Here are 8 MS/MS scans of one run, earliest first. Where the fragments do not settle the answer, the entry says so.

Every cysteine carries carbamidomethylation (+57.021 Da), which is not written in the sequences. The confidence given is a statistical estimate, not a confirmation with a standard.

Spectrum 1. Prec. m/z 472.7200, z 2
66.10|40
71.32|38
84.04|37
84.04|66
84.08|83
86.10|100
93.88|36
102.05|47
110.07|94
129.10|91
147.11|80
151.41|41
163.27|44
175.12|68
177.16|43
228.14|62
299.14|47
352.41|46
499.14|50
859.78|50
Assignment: no reliable match

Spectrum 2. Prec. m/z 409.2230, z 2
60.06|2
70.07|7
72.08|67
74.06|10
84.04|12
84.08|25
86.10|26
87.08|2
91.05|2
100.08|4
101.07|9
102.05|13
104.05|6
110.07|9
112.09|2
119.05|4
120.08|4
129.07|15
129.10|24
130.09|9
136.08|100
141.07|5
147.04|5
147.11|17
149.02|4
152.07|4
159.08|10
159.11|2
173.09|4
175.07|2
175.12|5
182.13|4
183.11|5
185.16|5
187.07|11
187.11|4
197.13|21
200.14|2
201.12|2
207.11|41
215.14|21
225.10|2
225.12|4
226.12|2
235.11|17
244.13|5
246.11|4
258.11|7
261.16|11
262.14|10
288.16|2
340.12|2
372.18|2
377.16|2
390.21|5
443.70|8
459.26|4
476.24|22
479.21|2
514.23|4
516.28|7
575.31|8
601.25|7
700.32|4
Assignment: EIVSQNK [moderate]
Peak annotations: 72.08 (Imm-V), 84.04 (Imm-E-H2O), 84.08 (Imm-K-NH3), 86.10 (Imm-L/I), 101.07 (Imm-Q), 102.05 (a1), 129.10 (y1-H2O), 130.09 (y1-NH3), 147.11 (y1), 215.14 (a2), 225.12 (b2-H2O), 244.13 (y2-NH3), 261.16 (y2), 288.16 (y5^2), 372.18 (y3-NH3), 476.24 (y4), 575.31 (y5)

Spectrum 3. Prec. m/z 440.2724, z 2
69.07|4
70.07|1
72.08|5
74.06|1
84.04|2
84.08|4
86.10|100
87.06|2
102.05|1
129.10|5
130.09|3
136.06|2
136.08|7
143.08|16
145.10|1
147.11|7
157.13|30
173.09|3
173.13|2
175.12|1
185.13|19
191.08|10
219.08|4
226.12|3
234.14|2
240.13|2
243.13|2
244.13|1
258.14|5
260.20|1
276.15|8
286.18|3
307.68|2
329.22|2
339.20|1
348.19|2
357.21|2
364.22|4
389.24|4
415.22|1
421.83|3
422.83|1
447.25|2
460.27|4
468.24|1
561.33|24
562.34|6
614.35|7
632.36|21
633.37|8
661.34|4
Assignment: unassigned

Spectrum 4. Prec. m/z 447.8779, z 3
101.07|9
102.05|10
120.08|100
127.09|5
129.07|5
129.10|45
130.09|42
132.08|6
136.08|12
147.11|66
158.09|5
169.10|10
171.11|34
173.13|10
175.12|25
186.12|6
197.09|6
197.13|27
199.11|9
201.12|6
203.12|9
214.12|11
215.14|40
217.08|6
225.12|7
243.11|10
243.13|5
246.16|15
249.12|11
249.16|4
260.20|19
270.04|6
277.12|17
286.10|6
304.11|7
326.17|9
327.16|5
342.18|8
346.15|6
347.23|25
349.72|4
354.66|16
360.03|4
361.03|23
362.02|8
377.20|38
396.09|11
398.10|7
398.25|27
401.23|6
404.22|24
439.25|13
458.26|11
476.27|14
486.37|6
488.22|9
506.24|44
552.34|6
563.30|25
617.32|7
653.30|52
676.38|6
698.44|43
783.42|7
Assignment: not identified

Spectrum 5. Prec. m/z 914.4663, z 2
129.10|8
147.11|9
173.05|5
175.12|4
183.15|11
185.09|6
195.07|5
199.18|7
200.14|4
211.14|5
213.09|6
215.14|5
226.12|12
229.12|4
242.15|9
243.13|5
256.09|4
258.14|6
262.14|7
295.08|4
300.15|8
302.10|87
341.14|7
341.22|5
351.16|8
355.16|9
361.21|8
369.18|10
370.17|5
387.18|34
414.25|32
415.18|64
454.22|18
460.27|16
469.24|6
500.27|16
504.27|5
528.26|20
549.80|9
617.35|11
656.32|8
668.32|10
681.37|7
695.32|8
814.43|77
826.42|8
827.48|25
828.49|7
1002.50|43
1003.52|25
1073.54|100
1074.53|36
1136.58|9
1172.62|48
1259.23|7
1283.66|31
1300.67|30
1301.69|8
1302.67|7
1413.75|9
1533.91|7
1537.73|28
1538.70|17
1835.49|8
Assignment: no reliable match

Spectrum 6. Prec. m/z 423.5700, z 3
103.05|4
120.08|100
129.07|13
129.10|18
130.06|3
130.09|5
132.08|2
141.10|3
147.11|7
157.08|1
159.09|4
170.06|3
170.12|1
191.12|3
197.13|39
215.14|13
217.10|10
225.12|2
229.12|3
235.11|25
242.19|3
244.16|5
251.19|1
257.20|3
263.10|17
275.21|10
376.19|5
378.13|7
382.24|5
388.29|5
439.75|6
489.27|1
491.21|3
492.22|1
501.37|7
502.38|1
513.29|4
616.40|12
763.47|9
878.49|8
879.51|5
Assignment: unknown

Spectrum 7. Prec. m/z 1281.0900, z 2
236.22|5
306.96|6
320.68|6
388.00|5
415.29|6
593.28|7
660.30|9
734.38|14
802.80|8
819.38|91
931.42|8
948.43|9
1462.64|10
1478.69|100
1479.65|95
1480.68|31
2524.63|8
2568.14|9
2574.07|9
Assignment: unknown

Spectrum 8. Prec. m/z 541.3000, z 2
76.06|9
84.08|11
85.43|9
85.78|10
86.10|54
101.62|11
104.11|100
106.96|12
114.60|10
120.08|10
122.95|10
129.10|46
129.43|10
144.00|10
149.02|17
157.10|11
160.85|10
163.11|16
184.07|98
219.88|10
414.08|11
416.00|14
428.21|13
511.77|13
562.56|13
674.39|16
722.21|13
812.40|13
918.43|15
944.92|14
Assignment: no reliable match

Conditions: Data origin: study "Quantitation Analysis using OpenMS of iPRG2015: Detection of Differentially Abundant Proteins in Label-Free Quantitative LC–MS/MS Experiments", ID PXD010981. The sample was sourced from Saccharomyces cerevisiae. The peptides come from proteins digested with trypsin. For these measurements the instrument was Q Exactive and fragmentation was done by HCD.